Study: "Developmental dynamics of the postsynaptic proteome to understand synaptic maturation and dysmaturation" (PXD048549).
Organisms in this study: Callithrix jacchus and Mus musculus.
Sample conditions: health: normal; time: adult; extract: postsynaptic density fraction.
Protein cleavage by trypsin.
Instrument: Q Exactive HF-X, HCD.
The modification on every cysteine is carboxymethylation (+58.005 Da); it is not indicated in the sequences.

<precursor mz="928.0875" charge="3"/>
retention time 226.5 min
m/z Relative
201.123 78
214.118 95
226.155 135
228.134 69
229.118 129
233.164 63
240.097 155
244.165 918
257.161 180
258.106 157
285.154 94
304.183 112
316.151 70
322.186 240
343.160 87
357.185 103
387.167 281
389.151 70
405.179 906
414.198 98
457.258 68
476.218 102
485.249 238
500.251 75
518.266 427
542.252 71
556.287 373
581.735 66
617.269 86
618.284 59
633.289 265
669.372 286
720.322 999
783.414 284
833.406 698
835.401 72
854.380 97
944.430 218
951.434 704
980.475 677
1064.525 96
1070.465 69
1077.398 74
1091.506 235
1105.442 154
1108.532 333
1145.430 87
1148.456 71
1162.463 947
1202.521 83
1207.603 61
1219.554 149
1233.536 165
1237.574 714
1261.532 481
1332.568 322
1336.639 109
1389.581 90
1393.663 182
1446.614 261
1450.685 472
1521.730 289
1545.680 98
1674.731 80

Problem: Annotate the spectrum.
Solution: {"y2 +PK": 244.165, "y3 +C": 405.179, "y4 +I": 518.266, "y5 +D": 633.289, "y6 +S": 720.322, "y7 +I": 833.406, "y8 +F": 980.475, "y9 +Q": 1108.532, "y10 +E": 1237.574, "y11 +V": 1336.639, "y12 +G": 1393.663, "y13 +G": 1450.685, "y14 +A": 1521.730, "b3 +AIH": 322.186, "b4 +Y": 485.249, "b5 +A": 556.287, "b6 +L": 669.372, "b7 +N": 783.414, "b8 +C": 944.430, "b9 +C": 1105.442, "b10 +G": 1162.463, "b10++": 581.735, "b11 +V": 1261.532, "b12 +A": 1332.568, "b13 +G": 1389.581, "b14 +G": 1446.614, "b15 +V": 1545.680, "b16 +E": 1674.731, "y2-H2O": 226.155, "y3-H2O": 387.167, "y4-H2O": 500.251, "y9-NH3": 1091.506, "y10-H2O": 1219.554, "b10-NH3": 1145.430, "a4": 457.258, "a11": 1233.536, "IS internal": 201.123, "GGV internal": 214.118, "LN internal": 228.134, "VE internal": 229.118, "EQ-H2O internal": 240.097, "EQ internal": 258.106, "GVAG internal": 285.154, "ISD internal": 316.151, "GGVE internal": 343.160, "LNC internal": 389.151, "GVEQ internal": 414.198}

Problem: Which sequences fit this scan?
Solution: {"AIHYALNCCGVAGGVEQFISDICPK": "high"}

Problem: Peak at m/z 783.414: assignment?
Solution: The signal at m/z 783.414 is annotated b7: the first 7 residues (AIHYALN), charge 1+.

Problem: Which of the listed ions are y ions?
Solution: y2, y3, y4, y5, y6, y7, y8, y9, y10, y11, y12, y13 and y14.

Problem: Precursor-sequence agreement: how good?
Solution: By calculation the m/z is 928.0889, which means an error of -1.5 ppm.

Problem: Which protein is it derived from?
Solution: CD9 antigen (CD9, A0A8I3W4U1, Callithrix jacchus), residues 145 to 169 (other genes whose proteins hold it: 1).